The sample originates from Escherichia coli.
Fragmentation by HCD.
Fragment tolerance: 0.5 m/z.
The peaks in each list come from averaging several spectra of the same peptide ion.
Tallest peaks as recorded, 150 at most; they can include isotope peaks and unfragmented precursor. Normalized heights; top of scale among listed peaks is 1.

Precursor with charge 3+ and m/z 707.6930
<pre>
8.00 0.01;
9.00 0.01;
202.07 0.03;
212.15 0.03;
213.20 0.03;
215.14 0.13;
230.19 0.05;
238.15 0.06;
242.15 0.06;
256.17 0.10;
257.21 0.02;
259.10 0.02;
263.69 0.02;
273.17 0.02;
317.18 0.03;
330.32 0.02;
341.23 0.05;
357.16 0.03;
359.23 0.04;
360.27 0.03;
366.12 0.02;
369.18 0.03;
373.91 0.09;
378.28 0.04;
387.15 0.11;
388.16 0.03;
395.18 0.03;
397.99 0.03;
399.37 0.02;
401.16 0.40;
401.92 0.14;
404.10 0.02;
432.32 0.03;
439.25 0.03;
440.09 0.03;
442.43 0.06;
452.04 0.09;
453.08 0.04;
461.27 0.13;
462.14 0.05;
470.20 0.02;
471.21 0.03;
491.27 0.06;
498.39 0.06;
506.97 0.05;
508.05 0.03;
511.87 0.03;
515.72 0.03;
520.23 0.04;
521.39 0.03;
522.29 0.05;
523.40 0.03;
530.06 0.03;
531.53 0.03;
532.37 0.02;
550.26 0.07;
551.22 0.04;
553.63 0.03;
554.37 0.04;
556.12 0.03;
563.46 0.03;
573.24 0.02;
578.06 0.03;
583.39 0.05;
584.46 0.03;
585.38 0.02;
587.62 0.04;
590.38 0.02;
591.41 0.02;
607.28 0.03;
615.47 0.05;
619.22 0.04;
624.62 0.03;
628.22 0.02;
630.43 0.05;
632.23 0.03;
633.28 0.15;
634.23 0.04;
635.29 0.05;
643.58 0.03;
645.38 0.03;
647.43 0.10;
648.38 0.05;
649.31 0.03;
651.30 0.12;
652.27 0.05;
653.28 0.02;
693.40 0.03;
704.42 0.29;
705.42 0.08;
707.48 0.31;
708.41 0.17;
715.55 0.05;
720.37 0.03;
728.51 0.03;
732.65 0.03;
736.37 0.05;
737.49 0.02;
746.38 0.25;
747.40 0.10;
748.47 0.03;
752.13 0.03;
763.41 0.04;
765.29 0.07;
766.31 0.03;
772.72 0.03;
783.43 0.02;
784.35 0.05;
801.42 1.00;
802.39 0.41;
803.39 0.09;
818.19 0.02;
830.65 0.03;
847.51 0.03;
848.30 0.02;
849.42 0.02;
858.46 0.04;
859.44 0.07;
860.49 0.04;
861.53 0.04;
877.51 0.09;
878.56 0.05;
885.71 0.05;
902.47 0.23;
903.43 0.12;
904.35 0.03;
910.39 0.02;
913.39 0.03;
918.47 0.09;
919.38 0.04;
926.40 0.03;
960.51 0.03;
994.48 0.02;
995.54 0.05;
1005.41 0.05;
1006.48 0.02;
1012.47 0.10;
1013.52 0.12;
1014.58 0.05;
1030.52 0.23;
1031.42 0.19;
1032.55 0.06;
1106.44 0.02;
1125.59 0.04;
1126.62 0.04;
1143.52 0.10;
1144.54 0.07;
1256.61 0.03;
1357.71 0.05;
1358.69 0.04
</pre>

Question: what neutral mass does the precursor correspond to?
2120.057 Da, where the mass equals 3 times (m/z − 1.00728).

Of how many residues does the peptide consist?
21 amino acid residues.

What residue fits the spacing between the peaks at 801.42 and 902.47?
A residue mass of 101.05, that of threonine (T), matches the observed gap of 101.05.

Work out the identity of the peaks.
317.18 is y3, 461.27 is y5, 590.38 is y6, 647.43 is y7, 704.42 is y8, 801.42 is y9, 401.16 is y9++, 902.47 is y10, 452.04 is y10++, 1030.52 is y11, 1143.52 is y12, 1256.61 is y13, 1357.71 is y14, 215.14 is b2, 470.20 is b5, 783.43 is y9-H2O, 1012.47 is y11-H2O, 1013.52 is y11-NH3, 746.38 is b7-H2O, 960.51 is b9-H2O, 462.14 is y5 isotope, 648.38 is y7 isotope, 705.42 is y8 isotope, 747.40 is b7-H2O isotope, 802.39 is y9 isotope, 903.43 is y10 isotope, 1014.58 is y11-NH3 isotope, 1031.42 is y11 isotope, 1144.54 is y12 isotope, 1358.69 is y14 isotope

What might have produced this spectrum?
TIPSAMYTLIQTPGGESGAAR (98%)

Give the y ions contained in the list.
y3, y5, y6, y7, y8, y9, y10, y11, y12, y13 and y14.